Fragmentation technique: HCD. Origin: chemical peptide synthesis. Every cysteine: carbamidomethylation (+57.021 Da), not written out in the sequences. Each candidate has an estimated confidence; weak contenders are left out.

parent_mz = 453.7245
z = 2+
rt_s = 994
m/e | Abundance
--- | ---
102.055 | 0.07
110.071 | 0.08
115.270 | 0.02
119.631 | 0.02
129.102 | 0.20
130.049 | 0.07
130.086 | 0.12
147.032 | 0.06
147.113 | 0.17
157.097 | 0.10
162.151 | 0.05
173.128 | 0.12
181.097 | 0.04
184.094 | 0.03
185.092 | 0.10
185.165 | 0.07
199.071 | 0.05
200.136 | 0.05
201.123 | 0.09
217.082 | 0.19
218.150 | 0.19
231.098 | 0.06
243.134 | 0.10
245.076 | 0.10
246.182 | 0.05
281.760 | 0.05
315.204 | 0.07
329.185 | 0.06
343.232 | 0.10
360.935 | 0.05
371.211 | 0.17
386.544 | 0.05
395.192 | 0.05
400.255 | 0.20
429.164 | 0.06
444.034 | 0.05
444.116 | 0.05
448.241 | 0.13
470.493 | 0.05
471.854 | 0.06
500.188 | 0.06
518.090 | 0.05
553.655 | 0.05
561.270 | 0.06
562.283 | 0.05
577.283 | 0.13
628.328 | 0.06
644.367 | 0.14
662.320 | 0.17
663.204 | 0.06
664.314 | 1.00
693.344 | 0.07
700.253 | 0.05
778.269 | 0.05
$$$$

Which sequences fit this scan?
EISETEAK (0.99)

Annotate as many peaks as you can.
102.055 is a1 | 129.102 is y1-H2O | 130.086 is y1-NH3 | 147.113 is y1 | 201.123 is y2-NH3 | 218.150 is y2 | 243.134 is b2 | 329.185 is y3-H2O | 448.241 is y4 | 577.283 is y5 | 664.314 is y6